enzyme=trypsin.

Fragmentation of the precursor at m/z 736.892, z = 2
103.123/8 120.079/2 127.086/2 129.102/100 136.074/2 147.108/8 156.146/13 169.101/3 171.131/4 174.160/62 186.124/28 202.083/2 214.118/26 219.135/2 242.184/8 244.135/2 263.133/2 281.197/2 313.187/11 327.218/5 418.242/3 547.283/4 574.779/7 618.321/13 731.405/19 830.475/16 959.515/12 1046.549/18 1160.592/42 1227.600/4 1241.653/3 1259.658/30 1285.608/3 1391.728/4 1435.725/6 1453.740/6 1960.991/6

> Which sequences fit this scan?
NVVNSEVIAETAAR [very strong]

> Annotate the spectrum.
186.12 a2, 202.08 int(NS), 214.12 b2, 313.19 b3, 418.24 y4, 547.28 y5, 618.32 y6, 731.41 y7, 830.48 y8, 959.52 y9, 1046.55 y10, 1160.59 y11, 1241.65 y12-H2O, 1259.66 y12

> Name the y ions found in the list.
y4, y5, y6, y7, y8, y9, y10, y11 and y12.

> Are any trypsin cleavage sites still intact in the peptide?
The peptide contains none.